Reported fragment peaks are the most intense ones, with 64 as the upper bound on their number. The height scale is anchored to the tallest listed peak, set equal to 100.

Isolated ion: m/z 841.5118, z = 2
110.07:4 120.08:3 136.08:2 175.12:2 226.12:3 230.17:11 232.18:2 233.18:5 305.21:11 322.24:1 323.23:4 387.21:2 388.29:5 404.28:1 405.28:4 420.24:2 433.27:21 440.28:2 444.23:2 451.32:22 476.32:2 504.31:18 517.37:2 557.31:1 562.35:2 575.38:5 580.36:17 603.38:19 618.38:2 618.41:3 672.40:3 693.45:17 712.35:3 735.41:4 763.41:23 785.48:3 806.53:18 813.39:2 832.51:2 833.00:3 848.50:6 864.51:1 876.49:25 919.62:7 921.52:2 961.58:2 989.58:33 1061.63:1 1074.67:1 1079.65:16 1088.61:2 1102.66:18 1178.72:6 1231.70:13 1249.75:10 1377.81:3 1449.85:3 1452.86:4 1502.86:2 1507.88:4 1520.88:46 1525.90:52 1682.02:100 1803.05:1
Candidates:
1. [TMTpro]-QAVC[Carbamidomethyl]ILIEK[TMTpro] (99%)
PTMs: a TMTpro tag on the N-terminus, carbamidomethylation on C4 and a TMTpro tag on K9
Chemical formula: C63[13C]14H134N14[15N]4O20S
Monoisotopic mass: 1681.0094 Da
Precursor error: -0.2 ppm
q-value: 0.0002
Measured neutral mass: 1681.009 Da
Residues the ladder does not order: none
Fragment ions: 451.32: y1, 580.36: y2, 693.45: y3, 806.53: y4, 919.62: y5, 1079.65: y6, 1178.72: y7, 1249.75: y8, 433.27: b1, 504.31: b2, 603.38: b3, 763.41: b4, 876.49: b5, 989.58: b6, 1102.66: b7, 1231.70: b8, 562.35: y2-H2O, 1061.63: y6-H2O, 405.28: a1, 476.32: a2, 575.38: a3, 735.41: a4, 848.50: a5, 961.58: a6, 1074.67: a7, 832.51: precursor-H2O++, 833.00: precursor-NH3++, 1682.02: precursor, 387.21: internal-C[Carbamidomethyl]IL, 444.23: internal-AVC[Carbamidomethyl]I, 305.21: tag ion

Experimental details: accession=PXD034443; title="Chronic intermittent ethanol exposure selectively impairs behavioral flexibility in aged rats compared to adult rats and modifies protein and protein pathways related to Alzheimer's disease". The origin of the sample is Rattus norvegicus. Sample details: material: hippocampus; time: young adult (8 weeks old at start); tmt mix: ethanol gavage and water gavage rats; fraction: 10. Proteins were digested with trypsin. The peptides were measured on Q Exactive HF.